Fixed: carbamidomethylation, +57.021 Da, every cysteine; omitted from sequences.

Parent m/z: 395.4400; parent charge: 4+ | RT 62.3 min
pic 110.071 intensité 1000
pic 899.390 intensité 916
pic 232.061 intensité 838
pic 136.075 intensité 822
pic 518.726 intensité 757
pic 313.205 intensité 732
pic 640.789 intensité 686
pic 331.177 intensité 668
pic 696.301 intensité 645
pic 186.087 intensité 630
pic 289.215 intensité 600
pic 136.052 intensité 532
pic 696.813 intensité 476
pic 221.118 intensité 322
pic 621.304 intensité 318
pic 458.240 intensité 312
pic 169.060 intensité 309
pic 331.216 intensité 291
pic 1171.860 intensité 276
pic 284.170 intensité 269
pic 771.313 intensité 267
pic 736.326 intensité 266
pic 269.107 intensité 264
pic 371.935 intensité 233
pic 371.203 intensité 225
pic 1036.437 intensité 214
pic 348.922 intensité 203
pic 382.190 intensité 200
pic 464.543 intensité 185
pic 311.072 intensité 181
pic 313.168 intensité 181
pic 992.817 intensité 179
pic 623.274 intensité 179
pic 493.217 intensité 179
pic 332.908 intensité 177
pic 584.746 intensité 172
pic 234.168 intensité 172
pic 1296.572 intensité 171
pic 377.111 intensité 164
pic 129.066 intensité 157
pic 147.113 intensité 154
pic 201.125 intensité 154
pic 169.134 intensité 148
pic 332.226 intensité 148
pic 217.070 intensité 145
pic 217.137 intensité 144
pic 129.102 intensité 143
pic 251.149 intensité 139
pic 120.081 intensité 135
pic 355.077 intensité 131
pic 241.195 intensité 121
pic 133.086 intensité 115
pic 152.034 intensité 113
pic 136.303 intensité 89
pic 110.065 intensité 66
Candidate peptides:
1) IGQLMHYDYSSHK | very high
Elemental formula: C70H103N19O21S
Bonds covered: 9 of 12
From protein: Alpha-N-acetylneuraminate alpha-2,8-sialyltransferase ST8SIA3 (ST8SIA3, O43173)
Protein positions: 123-135
Taxon: Homo sapiens
Neutral mass: 1577.731 Da
Order not fixed by the main ion series: I1-Q3, L4-M5
Peaks accounted for: 110.071 is H immonium; 129.102 is y1-H2O; 136.075 is Y immonium; 147.113 is y1; 284.170 is y2; 371.203 is y3; 382.190 is internal LMH; 458.240 is y4; 518.726 is y8²⁺; 621.304 is y5; 640.789 is y10²⁺; 696.301 is y11-NH3²⁺; 736.326 is y6; 899.390 is y7; 1036.437 is y8

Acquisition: The sample was prepared from Homo sapiens. Enzyme used for proteolysis: trypsin. Tandem mass spectra were obtained by HCD.